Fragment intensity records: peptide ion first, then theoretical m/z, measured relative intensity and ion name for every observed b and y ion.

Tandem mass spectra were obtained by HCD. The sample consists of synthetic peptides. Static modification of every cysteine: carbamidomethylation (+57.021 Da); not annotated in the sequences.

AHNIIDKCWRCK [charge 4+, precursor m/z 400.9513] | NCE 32
147.113  169 = y1 | 209.103  692 = b2 | 307.143  61 = y2
323.146  999 = b3 | 405.181  218 = y5²⁺ | 436.230  401 = b4
463.245  106 = y3 | 469.228  311 = y6²⁺ | 510.587  59 = y11³⁺
526.742  458 = y7²⁺ | 583.284  141 = y8²⁺ | 649.324  350 = y4
696.847  16 = y10²⁺ | 809.355  619 = y5 | 937.449  36 = y6
1052.476  43 = y7

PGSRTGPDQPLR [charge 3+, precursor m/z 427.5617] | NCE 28
155.081  45 = b2 | 175.119  67 = y1 | 193.132  29 = y3²⁺
384.685  110 = b8²⁺ | 385.256  176 = y3 | 448.715  114 = b9²⁺
513.314  123 = y4 | 563.802  165 = y10²⁺ | 592.313  999 = y11²⁺
628.341  51 = y5 | 768.363  51 = b8 | 896.422  32 = b9

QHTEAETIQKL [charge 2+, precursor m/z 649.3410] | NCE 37
260.197  999 = y2 | 266.125  428 = b2 | 367.172  77 = b3
388.255  155 = y3 | 496.215  192 = b4 | 501.340  93 = y4
567.252  106 = b5 | 602.387  119 = y5 | 696.295  169 = b6
731.430  57 = y6 | 797.342  206 = b7 | 802.467  85 = y7
910.427  109 = b8 | 1032.557  220 = y9

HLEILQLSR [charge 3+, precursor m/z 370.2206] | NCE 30
175.119  999 = y1 | 251.150  514 = b2 | 262.151  300 = y2
375.235  489 = y3 | 380.193  423 = b3 | 493.277  584 = b4
503.294  421 = y4 | 606.361  149 = b5

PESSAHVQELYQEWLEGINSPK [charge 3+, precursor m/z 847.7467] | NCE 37
147.113  279 = y1 | 227.103  286 = b2 | 244.166  711 = y2
305.135  107 = b6²⁺ | 314.135  94 = b3 | 331.198  322 = y3
418.698  368 = b8²⁺ | 445.241  375 = y4 | 483.220  999 = b9²⁺
539.762  358 = b10²⁺ | 609.263  624 = b6 | 615.346  709 = y6
685.323  87 = b12²⁺ | 708.331  430 = b7 | 744.389  600 = y7
836.390  198 = b8 | 853.425  88 = y14²⁺ | 857.473  584 = y8
965.432  597 = b9 | 1043.552  332 = y9 | 1078.516  456 = b10
1172.595  163 = y10 | 1241.580  212 = b11

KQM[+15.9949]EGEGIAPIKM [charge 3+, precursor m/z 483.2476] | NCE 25
150.058  264 = y1 | 244.649  336 = y4²⁺ | 257.161  15 = b2
267.123  16 = b4²⁺ | 278.153  260 = y2 | 280.167  350 = y5²⁺
295.634  28 = b5²⁺ | 336.709  26 = y6²⁺ | 360.155  68 = b6²⁺
365.220  12 = y7²⁺ | 388.666  151 = b7²⁺ | 391.237  51 = y3
404.196  49 = b3 | 445.208  177 = b8²⁺ | 480.726  108 = b9²⁺
488.290  999 = y4 | 529.253  17 = b10²⁺ | 533.239  49 = b4
559.327  855 = y5 | 590.260  57 = b5 | 649.842  23 = b12²⁺
672.411  40 = y6 | 719.303  180 = b6 | 729.433  135 = y7
776.324  590 = b7 | 858.475  13 = y8 | 889.408  284 = b8
960.445  68 = b9

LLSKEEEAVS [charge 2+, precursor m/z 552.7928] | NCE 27
106.050  107 = y1 | 205.118  138 = y2 | 227.175  144 = b2
276.155  8 = y3 | 314.207  11 = b3 | 350.697  4 = b6²⁺
405.198  3 = y4 | 415.219  50 = b7²⁺ | 442.302  8 = b4
450.737  232 = b8²⁺ | 500.271  28 = b9²⁺ | 571.345  14 = b5
663.283  1 = y6 | 700.388  28 = b6 | 791.378  10 = y7
829.430  117 = b7 | 878.410  180 = y8 | 900.467  999 = b8
991.494  19 = y9 | 999.536  81 = b9